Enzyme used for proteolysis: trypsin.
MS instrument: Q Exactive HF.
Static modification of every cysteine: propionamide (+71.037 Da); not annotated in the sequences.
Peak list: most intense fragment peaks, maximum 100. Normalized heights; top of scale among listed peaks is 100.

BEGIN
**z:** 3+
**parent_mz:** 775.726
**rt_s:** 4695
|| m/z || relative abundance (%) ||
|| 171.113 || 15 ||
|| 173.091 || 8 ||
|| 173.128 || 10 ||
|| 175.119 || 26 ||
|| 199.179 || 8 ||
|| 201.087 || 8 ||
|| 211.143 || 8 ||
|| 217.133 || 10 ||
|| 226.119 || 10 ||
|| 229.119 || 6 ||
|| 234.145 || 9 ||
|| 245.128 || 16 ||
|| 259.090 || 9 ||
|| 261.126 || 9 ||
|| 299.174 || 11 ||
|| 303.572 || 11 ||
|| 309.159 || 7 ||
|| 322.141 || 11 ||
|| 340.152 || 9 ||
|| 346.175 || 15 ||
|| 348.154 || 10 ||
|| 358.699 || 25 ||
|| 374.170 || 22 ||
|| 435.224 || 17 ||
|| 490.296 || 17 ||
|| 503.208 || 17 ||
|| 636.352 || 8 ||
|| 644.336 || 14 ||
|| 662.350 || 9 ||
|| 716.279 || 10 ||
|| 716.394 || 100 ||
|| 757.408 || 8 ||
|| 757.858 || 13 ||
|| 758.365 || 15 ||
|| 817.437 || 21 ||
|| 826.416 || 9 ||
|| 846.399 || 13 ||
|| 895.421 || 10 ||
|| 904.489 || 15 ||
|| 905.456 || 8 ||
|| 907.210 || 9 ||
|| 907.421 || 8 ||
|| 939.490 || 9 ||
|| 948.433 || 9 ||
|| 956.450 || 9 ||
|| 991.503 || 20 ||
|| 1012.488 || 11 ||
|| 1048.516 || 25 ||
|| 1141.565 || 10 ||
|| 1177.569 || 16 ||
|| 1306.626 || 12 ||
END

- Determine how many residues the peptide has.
  22 amino acid residues.

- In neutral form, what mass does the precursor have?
  Applying (m/z − 1.00728) × 3 yields 2324.156 Da.

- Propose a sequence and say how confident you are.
  LSYALGGLPFEEGSSTPETLTR
Posterior probability: 99%

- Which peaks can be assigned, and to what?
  {"171.113": "int. LG", "173.128": "a2", "175.119": "y1", "211.143": "int. LP", "217.133": "int. PF-CO", "245.128": "int. PF", "259.090": "int. EE", "299.174": "int. ALGG", "322.141": "int. SYA", "346.175": "b3-H2O", "358.699": "y6++", "374.170": "int. PFE", "435.224": "b4", "490.296": "y4", "644.336": "b7-H2O", "662.350": "b7", "716.394": "y6", "817.437": "y7", "991.503": "y9", "1048.516": "y10", "1177.569": "y11", "1306.626": "y12"}

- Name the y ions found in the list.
  y1, y4, y6, y7, y9, y10, y11 and y12.

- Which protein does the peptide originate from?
  WD repeat-containing protein 81 (WDR81, A0A3S5ZPK5), residues 115 to 136.

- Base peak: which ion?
  m/z 716.394 = y6; the last 6 residues (PETLTR), charge 1+.

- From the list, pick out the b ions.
  b4 and b7.